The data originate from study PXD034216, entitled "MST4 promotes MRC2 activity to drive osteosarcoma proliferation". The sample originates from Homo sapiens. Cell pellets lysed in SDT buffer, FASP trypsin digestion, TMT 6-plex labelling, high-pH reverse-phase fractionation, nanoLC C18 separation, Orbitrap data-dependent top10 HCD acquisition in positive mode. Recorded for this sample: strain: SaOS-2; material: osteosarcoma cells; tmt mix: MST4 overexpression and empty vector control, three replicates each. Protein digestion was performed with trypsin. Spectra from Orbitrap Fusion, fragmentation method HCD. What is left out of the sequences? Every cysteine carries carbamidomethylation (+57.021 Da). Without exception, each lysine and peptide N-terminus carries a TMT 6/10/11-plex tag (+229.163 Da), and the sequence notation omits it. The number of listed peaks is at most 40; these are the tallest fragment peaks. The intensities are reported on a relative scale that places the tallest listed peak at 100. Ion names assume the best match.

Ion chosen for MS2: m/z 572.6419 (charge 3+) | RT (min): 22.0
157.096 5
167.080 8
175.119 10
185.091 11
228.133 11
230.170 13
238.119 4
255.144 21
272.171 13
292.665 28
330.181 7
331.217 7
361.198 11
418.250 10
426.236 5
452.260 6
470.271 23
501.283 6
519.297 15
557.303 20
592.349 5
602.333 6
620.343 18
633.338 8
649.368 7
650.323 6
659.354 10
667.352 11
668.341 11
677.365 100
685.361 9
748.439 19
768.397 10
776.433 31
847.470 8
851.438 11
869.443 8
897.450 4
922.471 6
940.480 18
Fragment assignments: -
Likeliest peptide: unknown